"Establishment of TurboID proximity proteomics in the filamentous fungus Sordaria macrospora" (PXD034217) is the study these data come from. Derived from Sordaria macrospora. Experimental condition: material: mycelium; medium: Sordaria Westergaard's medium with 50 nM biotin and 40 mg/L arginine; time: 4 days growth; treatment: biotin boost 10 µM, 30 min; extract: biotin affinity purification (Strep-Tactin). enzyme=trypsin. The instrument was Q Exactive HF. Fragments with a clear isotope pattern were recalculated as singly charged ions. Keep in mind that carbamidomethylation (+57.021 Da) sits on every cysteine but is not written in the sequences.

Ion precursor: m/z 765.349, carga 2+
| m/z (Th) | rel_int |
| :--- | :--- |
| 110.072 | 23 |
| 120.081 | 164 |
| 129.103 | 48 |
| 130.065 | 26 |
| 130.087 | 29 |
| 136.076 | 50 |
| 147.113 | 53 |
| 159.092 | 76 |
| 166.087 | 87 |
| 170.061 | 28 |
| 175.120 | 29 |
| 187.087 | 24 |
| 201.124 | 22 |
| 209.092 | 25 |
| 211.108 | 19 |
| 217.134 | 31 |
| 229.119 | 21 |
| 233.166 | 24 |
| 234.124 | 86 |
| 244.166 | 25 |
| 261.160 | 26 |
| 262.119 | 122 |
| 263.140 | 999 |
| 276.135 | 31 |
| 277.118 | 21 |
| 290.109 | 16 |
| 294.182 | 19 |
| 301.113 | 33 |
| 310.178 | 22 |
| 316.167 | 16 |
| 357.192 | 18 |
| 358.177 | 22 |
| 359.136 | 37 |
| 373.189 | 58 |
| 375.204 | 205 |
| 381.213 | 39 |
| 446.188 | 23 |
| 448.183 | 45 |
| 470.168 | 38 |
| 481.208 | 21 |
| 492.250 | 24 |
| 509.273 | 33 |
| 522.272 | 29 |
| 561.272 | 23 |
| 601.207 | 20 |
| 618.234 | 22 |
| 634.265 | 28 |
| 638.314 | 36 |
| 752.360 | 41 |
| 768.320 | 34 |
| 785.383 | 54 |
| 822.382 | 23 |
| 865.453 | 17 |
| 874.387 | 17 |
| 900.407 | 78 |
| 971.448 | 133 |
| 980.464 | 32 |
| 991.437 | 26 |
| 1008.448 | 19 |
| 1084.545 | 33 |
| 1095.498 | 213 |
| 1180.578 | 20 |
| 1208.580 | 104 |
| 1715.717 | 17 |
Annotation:
y1 +F: 166.087
y2 +P: 263.140
b2 +NF: 262.119
b3 +L: 375.204
b4 +F: 522.272
b7 +QGD: 822.382
y3-H2O: 373.189
b3-H2O: 357.192
b3-NH3: 358.177
b8-NH3: 991.437
a2: 234.124
internal FL-CO: 233.166
internal FL: 261.160
internal FQ: 276.135
internal QGD: 301.113
internal GDW: 359.136
internal WMQ: 446.188
internal FQGD: 448.183
imm(F): 120.081
imm(W): 159.092
Best candidate: NFLFQGDWMQPF
Confidence: 99%
Elemental formula: C74H96N16O18S; Bonds covered: 6 of 11; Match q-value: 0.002; Protein match: Carboxypeptidase (SMACR_01911, A0A8S8ZX07); Location: 438-449; Cleavage: one end was not made by the enzyme